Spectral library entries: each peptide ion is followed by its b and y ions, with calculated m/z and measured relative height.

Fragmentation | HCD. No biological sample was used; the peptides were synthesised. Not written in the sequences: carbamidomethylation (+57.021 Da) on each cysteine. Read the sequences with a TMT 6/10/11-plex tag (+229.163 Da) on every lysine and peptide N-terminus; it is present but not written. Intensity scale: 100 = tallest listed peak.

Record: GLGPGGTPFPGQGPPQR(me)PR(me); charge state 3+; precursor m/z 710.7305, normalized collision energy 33
(189.13 14%) [y1]
(228.66 4%) [y3++]
(286.19 29%) [y2]
(287.19 23%) [b1]
(341.21 2%) [y5++]
(389.74 28%) [y6++]
(400.28 39%) [b2]
(418.25 25%) [y7++]
(457.30 36%) [b3]
(482.28 7%) [y8++]
(559.31 68%) [y10++]
(611.37 7%) [b5]
(632.85 3%) [y11++]
(668.39 24%) [b6]
(681.38 39%) [y12++]
(731.90 4%) [y13++]
(760.41 5%) [y14++]
(769.44 100%) [b7]
(778.47 11%) [y6]
(788.92 5%) [y15++]
(835.49 10%) [y7]
(837.45 29%) [y16++]
(865.96 37%) [y17++]
(922.50 10%) [y18++]
(923.00 21%) [b17++]
(971.53 5%) [b18++]
(1013.56 59%) [b9]
(1020.57 4%) [y9]
(1117.62 9%) [y10]
(1167.64 4%) [b11]
(1352.72 8%) [b13]

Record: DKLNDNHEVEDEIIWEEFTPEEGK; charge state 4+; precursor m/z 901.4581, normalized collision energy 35
(345.20 6%) [b1]
(376.28 24%) [y1]
(394.72 14%) [y5++]
(433.30 25%) [y2]
(475.59 8%) [b8+++]
(508.61 6%) [b9+++]
(522.81 9%) [b5++]
(551.63 7%) [b10+++]
(562.34 22%) [y3]
(579.83 11%) [b6++]
(589.97 23%) [b11+++]
(632.98 48%) [b12+++]
(648.36 16%) [b7++]
(670.68 9%) [b13+++]
(691.38 14%) [y4]
(712.88 33%) [b8++]
(762.41 19%) [b9++]
(788.44 100%) [y5]
(813.41 4%) [b16+++]
(826.94 9%) [b10++]
(884.45 40%) [b11++]
(889.48 14%) [y6]
(948.97 88%) [b12++]
(1005.51 47%) [b13++]
(1036.55 10%) [y7]
(1044.61 13%) [b5]
(1062.05 19%) [b14++]
(1155.09 4%) [b15++]
(1158.65 4%) [b6]
(1165.59 7%) [y8]
(1219.62 4%) [b16++]

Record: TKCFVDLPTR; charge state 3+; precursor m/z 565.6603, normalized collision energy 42
(175.12 51%) [y1]
(276.17 3%) [y2]
(331.22 5%) [b1]
(344.74 7%) [b2++]
(373.22 20%) [y3]
(424.76 15%) [b3++]
(486.30 98%) [y4]
(498.29 17%) [b4++]
(547.83 8%) [b5++]
(601.33 6%) [y5]
(605.34 100%) [b6++]
(661.88 6%) [b7++]
(682.88 2%) [y9++]
(700.40 3%) [y6]
(847.47 6%) [y7]
(1007.50 5%) [y8]
(1209.67 4%) [b6]

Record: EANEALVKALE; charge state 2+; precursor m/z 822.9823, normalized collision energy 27
(359.21 16%) [b1]
(430.25 10%) [b2]
(544.29 9%) [b3]
(657.40 45%) [b8++]
(673.34 17%) [b4]
(689.44 22%) [y4]
(692.91 55%) [b9++]
(744.37 17%) [b5]
(749.46 100%) [b10++]
(788.51 16%) [y5]
(857.46 24%) [b6]
(901.59 8%) [y6]
(956.53 23%) [b7]
(972.63 18%) [y7]
(1101.67 5%) [y8]
(1215.71 13%) [y9]
(1286.75 15%) [y10]

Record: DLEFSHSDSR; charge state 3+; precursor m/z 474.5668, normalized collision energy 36
(175.12 9%) [y1]
(262.15 100%) [y2]
(301.14 19%) [y5++]
(344.65 6%) [y6++]
(345.20 23%) [b1]
(377.18 7%) [y3]
(418.19 2%) [y7++]
(458.28 36%) [b2]
(464.21 45%) [y4]
(479.75 2%) [b6++]
(523.26 1%) [b7++]
(580.77 5%) [b8++]
(587.32 86%) [b3]
(601.27 22%) [y5]
(688.30 16%) [y6]
(734.39 29%) [b4]
(821.42 23%) [b5]
(835.37 5%) [y7]